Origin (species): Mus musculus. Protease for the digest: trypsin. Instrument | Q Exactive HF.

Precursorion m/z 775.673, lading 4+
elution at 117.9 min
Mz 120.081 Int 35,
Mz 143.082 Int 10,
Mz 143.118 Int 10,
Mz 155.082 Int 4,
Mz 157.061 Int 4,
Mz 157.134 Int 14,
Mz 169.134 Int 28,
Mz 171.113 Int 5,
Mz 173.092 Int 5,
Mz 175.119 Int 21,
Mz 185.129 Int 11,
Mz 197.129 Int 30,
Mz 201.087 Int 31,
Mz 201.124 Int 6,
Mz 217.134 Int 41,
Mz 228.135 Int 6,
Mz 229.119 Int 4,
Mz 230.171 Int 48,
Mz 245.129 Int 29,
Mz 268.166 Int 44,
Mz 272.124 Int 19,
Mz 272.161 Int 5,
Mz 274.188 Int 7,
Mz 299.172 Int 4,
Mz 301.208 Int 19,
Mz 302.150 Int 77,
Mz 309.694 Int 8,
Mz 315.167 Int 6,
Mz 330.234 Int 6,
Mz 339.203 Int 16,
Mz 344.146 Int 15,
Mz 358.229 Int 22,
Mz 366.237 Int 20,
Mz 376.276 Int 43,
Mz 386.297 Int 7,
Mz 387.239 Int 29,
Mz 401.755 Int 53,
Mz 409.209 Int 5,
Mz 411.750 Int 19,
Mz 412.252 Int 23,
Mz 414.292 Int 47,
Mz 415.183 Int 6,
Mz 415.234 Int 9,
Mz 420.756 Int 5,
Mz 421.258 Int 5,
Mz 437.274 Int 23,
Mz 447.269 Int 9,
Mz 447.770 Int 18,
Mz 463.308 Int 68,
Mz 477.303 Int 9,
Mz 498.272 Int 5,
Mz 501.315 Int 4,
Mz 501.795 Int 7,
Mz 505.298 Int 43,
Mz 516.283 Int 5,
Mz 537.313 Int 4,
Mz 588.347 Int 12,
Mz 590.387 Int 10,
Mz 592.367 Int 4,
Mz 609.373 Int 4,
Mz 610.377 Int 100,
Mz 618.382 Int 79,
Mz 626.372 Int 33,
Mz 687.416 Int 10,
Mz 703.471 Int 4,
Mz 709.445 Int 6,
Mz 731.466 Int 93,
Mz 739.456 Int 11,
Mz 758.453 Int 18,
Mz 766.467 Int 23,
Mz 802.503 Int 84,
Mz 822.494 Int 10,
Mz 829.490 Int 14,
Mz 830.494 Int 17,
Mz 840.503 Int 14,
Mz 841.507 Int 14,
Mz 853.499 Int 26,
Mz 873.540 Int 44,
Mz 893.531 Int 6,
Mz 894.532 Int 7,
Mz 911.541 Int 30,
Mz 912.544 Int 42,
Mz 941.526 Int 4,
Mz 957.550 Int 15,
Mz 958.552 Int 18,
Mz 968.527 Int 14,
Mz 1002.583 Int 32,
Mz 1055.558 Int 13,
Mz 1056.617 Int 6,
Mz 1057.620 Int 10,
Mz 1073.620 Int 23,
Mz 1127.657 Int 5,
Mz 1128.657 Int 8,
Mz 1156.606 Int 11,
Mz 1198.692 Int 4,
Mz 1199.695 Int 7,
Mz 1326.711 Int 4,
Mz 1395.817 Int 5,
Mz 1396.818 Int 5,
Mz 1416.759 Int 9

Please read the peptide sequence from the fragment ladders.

Given a precursor m/z of 775.673 and a charge of 4+, the neutral mass equals 3098.663 Da.

y series | from C-terminus | start H2O + H+ (19.018):
y1 376.276: +357.258 = K(+229.16)
y2 463.308: +87.032 = S
y3 610.377: +147.069 = F
y4 709.445: +99.068 = V
y5 766.467: +57.022 = G
y6 853.499: +87.032 = S
y7 968.527: +115.028 = a mass that would fit D
y8 1055.558: +87.031 = S
y9 1156.606: +101.048 = T
y11 1326.711: +170.105 = tentatively A + V, or G + L/I, order unknown
What is left from the last y ion to MH+: 1772.96 = an unresolved gap

Start at 1.007 (a proton) and follow the b series from the N-terminus:
b1 358.229: +357.222 = Q with the terminal +229.16
b2 505.298: +147.069 = F
b3 618.382: +113.084 = L/I
b4 731.466: +113.084 = L/I
b5 802.503: +71.037 = A
b6 873.540: +71.037 = A
b7 1002.583: +129.043 = E
b8 1073.620: +71.037 = A
b(n) 1416.759: +343.139 = an unresolved gap

Between the cleavages of b 1416.759 and y 1326.711, by the precursor mass: 357.21 = an unresolved gap

These singly charged ions give only part of the sequence: [+229.1629]-QFLLAAEA{343.139}{357.21}{170.105}TS{115.028}SGVFSK[+229.1629]. Read L as L or I.

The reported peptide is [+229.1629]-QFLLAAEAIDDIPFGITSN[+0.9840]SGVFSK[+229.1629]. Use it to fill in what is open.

Gap 343.139 -> IDD (343.138)
Gap 357.21 -> IPF (357.205)
Gap 170.105 -> GI (170.106)
Gap 115.028 -> N[+0.9840] (115.027)
The whole peptide comes to 3098.658 Da, against 3098.663 measured.

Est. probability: 99%
Fragment ions: 120.081: Imm-F; 143.082: internal-AA; 143.118: internal-GI-CO; 157.134: internal-LA-CO; 171.113: internal-GI; 173.092: internal-AE-CO; 185.129: internal-LA; 201.087: internal-AE; 201.124: internal-ID-CO; 217.134: internal-PF-CO; 229.119: internal-ID; 230.171: tag ion; 245.129: internal-PF; 272.124: internal-AAE; 272.161: internal-GIT; 302.150: internal-PFG; 330.234: a1; 344.146: internal-IDD; 358.229: b1; 376.276: y1; 415.183: internal-AIDD; 415.234: internal-IPFG; 463.308: y2; 477.303: a2; 505.298: b2; 516.283: internal-PFGIT; 590.387: a3; 592.367: y3-H2O; 610.377: y3; 618.382: b3; 703.471: a4; 709.445: y4; 731.466: b4; 766.467: y5; 802.503: b5; 853.499: y6; 873.540: b6; 968.527: y7; 1002.583: b7; 1055.558: y8; 1073.620: b8; 1156.606: y9; 1326.711: y11; 1416.759: b11